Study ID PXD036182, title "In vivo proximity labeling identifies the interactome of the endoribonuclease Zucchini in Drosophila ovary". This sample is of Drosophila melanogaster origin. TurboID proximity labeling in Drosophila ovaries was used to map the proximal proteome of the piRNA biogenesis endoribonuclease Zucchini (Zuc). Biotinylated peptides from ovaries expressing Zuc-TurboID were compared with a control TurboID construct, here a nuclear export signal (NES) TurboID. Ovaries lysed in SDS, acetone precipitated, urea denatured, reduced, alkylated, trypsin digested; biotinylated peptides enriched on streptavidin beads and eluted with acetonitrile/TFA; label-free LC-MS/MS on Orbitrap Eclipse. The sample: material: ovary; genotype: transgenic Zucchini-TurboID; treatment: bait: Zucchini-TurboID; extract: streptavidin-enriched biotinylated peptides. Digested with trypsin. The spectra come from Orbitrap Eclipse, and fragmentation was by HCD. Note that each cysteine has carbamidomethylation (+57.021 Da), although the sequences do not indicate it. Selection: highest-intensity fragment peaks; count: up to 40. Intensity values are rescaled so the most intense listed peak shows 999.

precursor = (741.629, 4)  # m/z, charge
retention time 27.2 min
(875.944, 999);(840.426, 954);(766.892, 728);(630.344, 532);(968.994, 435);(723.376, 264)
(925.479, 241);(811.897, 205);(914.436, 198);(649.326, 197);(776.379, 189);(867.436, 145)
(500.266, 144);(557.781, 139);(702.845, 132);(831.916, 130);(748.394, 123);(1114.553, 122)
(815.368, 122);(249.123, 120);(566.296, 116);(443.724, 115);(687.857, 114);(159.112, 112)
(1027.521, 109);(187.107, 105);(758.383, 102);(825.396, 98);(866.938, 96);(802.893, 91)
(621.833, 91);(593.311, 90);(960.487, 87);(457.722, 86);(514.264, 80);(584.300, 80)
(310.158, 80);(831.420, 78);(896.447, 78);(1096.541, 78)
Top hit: FEGHTKDVLSVAFSADNRQIVSGSRDK
Match confidence: 90%
Observed mass: 2962.487 Da; Order taken from the database: F1-D7, N17-I20, S22-K27
Peak identities: 649.33 -> y6; 748.39 -> y7; 630.34 -> y11^2; 687.86 -> y12^2; 723.38 -> y13^2; 766.89 -> y14^2; 840.43 -> y15^2; 875.94 -> y16^2; 584.30 -> y16^3; 925.48 -> y17^2; 968.99 -> y18^2; 815.37 -> b7; 914.44 -> b8; 457.72 -> b8^2; 1027.52 -> b9; 514.26 -> b9^2; 1114.55 -> b10; 557.78 -> b10^2; 621.83 -> y11-17^2; 758.38 -> y14-17^2; 831.42 -> y15-18^2; 831.92 -> y15-17^2; 866.94 -> y16-18^2; 867.44 -> y16-17^2; 960.49 -> y18-17^2; 1096.54 -> b10-18; 249.12 -> a2; 159.11 -> internal SV-28; 187.11 -> internal SV